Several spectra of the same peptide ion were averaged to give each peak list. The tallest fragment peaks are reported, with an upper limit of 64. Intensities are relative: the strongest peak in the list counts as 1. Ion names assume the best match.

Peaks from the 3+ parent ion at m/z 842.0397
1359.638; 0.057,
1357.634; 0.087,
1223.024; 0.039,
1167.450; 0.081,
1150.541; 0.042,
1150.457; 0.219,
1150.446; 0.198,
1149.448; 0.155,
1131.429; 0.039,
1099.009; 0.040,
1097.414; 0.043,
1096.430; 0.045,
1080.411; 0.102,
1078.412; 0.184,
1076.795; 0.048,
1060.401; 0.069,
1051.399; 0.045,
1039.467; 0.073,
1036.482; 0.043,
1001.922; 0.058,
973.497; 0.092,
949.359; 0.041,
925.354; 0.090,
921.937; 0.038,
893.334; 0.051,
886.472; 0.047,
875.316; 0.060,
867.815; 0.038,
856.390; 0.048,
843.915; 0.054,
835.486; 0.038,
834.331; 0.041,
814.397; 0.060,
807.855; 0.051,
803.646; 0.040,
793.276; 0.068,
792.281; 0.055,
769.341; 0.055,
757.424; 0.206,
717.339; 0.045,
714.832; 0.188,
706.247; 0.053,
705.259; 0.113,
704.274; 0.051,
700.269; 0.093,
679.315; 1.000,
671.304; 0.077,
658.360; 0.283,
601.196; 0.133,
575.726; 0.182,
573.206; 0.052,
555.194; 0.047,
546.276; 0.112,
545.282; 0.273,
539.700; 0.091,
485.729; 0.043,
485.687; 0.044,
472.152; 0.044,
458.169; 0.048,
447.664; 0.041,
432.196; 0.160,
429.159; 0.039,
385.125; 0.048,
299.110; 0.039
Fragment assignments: 432.196 is y3 +C(+57.02)PR, 545.282 is y4 +L, 658.360 is y5 +I, 757.424 is y6 +V, 886.472 is y7 +E, 973.497 is y8 +S, 1357.634 is y12, 679.315 is y12 2+, 714.832 is y13 2+ +A, 1096.430 is b10, 1167.450 is b11 +A, 299.110 is b2-H2O, 705.259 is b6-H2O, 706.247 is b6-NH3, 792.281 is b7-H2O, 793.276 is b7-NH3, 893.334 is b8-H2O, 1078.412 is b10-H2O, 1149.448 is b11-H2O, 1150.446 is b11-NH3, 385.125 is internal PGDD, 601.196 is internal PGDDSE, 546.276 is y4 M+1, 1150.457 is b11-H2O M+1
Best hit: W(+15.99)NFDGSSTGQAPGDDSEVILC(+57.02)PR
Chance of being right: 0.90
Calculated mass: 2523.0972 Da | Matched intensity: 63% | Bond coverage: 8 of 22 | Protein: Glutamine synthetase root isozyme 2 (GLN2, P38560) | Protein positions: 53-75 | Taxon: Zea mays

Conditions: Derived from Zea mays. Precursor fragmentation: CID.